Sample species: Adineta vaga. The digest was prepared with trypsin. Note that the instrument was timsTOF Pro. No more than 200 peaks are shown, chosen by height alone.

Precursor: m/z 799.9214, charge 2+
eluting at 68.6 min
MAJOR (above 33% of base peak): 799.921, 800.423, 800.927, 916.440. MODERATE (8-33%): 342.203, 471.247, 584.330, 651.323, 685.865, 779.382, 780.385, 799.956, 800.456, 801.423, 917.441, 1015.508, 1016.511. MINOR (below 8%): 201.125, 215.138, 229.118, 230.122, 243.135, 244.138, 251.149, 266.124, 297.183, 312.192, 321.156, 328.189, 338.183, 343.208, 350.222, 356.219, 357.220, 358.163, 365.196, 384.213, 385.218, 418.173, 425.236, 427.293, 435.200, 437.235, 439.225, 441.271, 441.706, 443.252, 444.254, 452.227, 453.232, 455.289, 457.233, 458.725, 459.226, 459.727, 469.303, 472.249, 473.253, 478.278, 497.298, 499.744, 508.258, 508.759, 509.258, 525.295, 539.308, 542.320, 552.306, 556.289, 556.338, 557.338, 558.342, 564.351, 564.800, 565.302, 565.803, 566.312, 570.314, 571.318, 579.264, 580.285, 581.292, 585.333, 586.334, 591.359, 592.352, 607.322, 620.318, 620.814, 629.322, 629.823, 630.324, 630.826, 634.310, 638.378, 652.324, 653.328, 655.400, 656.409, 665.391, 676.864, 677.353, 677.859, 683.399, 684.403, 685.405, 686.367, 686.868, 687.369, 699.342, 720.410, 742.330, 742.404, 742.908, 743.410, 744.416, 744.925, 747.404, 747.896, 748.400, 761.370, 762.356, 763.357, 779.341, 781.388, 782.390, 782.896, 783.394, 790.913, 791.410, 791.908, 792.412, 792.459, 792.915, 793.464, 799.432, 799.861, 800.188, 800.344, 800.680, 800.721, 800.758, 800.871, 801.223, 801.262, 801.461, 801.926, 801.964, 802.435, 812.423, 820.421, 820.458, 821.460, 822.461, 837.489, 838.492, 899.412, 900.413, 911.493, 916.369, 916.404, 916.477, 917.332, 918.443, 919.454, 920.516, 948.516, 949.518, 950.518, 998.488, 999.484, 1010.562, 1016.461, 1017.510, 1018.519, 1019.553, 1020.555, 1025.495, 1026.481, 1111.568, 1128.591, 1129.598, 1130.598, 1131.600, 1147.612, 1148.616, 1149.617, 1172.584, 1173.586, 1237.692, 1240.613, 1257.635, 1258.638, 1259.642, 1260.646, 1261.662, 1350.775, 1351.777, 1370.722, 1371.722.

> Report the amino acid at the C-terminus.
Residue: arginine (R).

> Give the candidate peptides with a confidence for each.
DILELVHQAQNYR (confidence 99%)

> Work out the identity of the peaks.
799.92 precursor++, 916.44 y7, 471.25 b4, 779.38 y6, 917.44 y7 13C, 1015.51 y8, 651.32 y5, 584.33 b5, 685.87 y11++, 1016.51 y8 13C, 342.20 b3, 780.39 y6 13C, 686.37 y11++ 13C, 458.73 y7++, 1128.59 y9, 472.25 b4 13C, 791.41 precursor-NH3++, 564.80 y9++, 629.32 y10++, 791.91 precursor-NH3++ 13C, 652.32 y5 13C, 918.44 y7 13C2, 820.46 b7, 580.29 y4, 585.33 b5 13C, 683.40 b6, 459.23 y7++ 13C, 1257.64 y10, 1129.60 y9 13C, 229.12 b2, 629.82 y10++ 13C, 948.52 b8, 686.87 y11++ 13C2, 356.22 ILE internal, 565.30 y9++ 13C, 1017.51 y8 13C2, 742.40 y12++, 1258.64 y10 13C, 452.23 y3, 243.14 LE internal, 443.25 a4, 790.91 precursor-H2O++, 792.41 precursor-NH3++ 13C2, 508.26 y8++, 556.34 a5, 781.39 y6 13C2, 742.91 y12++ 13C, 684.40 b6 13C, 899.41 y7-NH3, 949.52 b8 13C, 821.46 b7 13C, 630.32 y10++ 13C2, 1130.60 y9 13C2, 1019.55 b9, 620.32 y10-H2O++, 343.21 b3 13C, 338.18 y2, 743.41 y12++ 13C2, 565.80 y9++ 13C2, 1370.72 y11, 459.73 y7++ 13C2, 1020.56 b9 13C, 581.29 y4 13C, 655.40 a6, 508.76 y8++ 13C, 653.33 y5 13C2, 792.46 a7, 762.36 y6-NH3, 473.25 b4 13C2, 586.33 b5 13C2, 1259.64 y10 13C2, 478.28 LVHQ internal, 822.46 b7 13C2, 1371.72 y11 13C, 455.29 LELV internal, 998.49 y8-NH3, 919.45 y7 13C3, 677.35 y11-NH3++, 557.34 a5 13C, 950.52 b8 13C2, 687.37 y11++ 13C3, 1147.61 b10, 215.14 LE-CO internal, 792.92 precursor-NH3++ 13C3, 201.13 a2, 1018.52 y8 13C3, 782.39 y6 13C3, 244.14 LE internal 13C, 509.26 y8++ 13C2, 793.46 a7 13C, 900.41 y7-NH3 13C, 230.12 b2 13C, 685.41 b6 13C2, 350.22 LVH internal, 435.20 y3-NH3, 630.83 y10++ 13C3, 1261.66 b11, 556.29 y9-NH3++, 357.22 ILE internal 13C, 1131.60 y9 13C3, 321.16 y2-NH3, 656.41 a6 13C, 1148.62 b10 13C, 920.52 a8, 677.86 y11-NH3++ 13C, 444.25 a4 13C, 266.12 HQ internal, 558.34 a5 13C2, 999.48 y8-NH3 13C, 763.36 y6-NH3 13C, 1240.61 y10-NH3, 1149.62 b10 13C2, 1260.65 y10 13C3, 469.30 ILEL internal, 499.74 y8-NH3++, 676.86 y11-H2O++, 365.20 VHQ internal, 1111.57 y9-NH3, 665.39 b6-H2O

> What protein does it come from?
Ribosomal protein eL8/eL30/eS12/Gadd45 domain-containing protein (BJG266_LOCUS42, A0A813YWD1, Adineta steineri), residues 22 to 34.

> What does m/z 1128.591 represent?
m/z 1128.591 is due to y9, that is, the last 9 residues (LVHQAQNYR), charge 1+.

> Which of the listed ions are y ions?
y2, y3, y4, y5, y6, y7, y8, y9, y10, y11 and y12.